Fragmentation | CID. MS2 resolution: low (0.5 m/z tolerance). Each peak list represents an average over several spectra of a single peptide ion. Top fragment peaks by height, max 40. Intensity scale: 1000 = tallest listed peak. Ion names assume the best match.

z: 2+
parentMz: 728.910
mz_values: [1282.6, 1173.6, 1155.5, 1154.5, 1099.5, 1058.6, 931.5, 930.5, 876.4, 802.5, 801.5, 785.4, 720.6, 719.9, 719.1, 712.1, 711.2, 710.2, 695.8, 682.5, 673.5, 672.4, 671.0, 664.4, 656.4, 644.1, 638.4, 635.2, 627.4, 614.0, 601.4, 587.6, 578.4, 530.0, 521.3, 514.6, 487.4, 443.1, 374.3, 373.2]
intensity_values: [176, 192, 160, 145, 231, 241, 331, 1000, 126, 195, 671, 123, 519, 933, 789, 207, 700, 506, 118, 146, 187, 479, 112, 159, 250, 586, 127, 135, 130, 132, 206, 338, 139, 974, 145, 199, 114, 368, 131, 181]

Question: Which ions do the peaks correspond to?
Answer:
| m/z | ion |
|---|---|
| 930.5 | y(8) |
| 530.0 | y(9)^2+ |
| 719.9 | precursor-H2O^2+ |
| 801.5 | y(7) |
| 644.1 | y(11)^2+ |
| 672.4 | y(6) |
| 587.6 | y(10)^2+ |
| 931.5 | y(8) M+1 |
| 656.4 | b(6) |
| 1058.6 | y(9) |
| 601.4 | y(5) |
| 802.5 | y(7) M+1 |
| 1173.6 | y(10) |
| 673.5 | y(6) M+1 |
| 1282.6 | b(12) |
| 1154.5 | b(11) |
| 638.4 | b(6)-H2O |
| 785.4 | b(7) |
| 487.4 | y(4) |

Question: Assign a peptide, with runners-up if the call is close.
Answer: GILDKEEANAIKR, 99%

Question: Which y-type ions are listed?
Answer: y4, y5, y6, y7, y8, y9, y10 and y11.

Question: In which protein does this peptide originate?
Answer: Secretogranin-3 (Scg3, P47868), residues 454 to 466.

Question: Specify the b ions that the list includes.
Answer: b6, b7, b11 and b12.

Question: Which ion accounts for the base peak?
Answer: The ion observed at m/z 930.5 is y(8). It represents the last 8 residues (EEANAIKR), charge 1+.